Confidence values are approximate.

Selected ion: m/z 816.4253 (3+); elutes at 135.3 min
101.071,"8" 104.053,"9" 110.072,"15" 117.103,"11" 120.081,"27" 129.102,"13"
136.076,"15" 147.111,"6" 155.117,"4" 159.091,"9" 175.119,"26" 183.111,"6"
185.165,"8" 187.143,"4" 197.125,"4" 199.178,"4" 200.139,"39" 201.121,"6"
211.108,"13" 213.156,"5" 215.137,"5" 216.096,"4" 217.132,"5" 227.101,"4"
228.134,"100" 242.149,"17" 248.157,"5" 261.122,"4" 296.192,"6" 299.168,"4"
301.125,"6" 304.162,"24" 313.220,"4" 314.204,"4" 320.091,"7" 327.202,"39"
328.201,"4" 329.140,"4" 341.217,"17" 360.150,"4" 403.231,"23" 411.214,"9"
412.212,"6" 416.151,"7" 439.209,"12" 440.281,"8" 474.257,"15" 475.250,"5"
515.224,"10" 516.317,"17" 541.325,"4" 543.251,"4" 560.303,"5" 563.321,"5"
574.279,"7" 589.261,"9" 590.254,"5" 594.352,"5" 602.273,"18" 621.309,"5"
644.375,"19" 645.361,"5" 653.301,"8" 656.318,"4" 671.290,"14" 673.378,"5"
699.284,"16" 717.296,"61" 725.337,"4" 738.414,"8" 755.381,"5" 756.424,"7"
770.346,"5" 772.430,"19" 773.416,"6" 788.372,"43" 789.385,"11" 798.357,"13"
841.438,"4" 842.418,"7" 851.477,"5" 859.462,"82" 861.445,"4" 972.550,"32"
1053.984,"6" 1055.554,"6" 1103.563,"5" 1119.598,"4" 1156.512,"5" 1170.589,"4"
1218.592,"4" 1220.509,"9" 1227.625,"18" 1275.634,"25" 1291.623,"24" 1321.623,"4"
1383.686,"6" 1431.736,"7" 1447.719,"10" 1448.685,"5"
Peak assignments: 101.071 -> immonium Q; 104.053 -> immonium M; 175.119 -> y1; 187.143 -> internal-LT-CO; 200.139 -> a2; 211.108 -> b2-NH3; 215.137 -> internal-LT; 216.096 -> internal-SQ; 228.134 -> b2; 242.149 -> internal-QL; 304.162 -> y2; 320.091 -> internal-GDM(+15.99); 327.202 -> b3; 341.217 -> internal-QVL; 403.231 -> y3; 440.281 -> b4; 516.317 -> y4; 541.325 -> b5; 560.303 -> y9 2+; 594.352 -> b6-H2O; 644.375 -> y5; 738.414 -> b8-H2O; 756.424 -> b8; 772.430 -> y6; 841.438 -> y7-H2O; 859.462 -> y7; 972.550 -> y8; 1119.598 -> y9; 1227.625 -> y11-CH4SO; 1291.623 -> y11; 1447.719 -> y13
Proposed sequence: VQVLTAGSLMGVGDM(+15.99)ISQQLVER (confidence 60%) or VQVLTAGSLM(+15.99)GVGDMISQQLVER (confidence 40%)
These differ only in where the modification sits.
Protein: Mitochondrial inner membrane protein Mpv17 (Mpv17, P19258)
Protein positions: 18-40
Taxon: Mus musculus

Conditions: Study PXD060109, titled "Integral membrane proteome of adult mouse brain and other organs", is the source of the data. The sample is from Mus musculus. Experimental condition: genotype: wild type; material: kidney; extract: integral membrane fraction (carbonate-extracted); time: adult. Proteolysis: trypsin.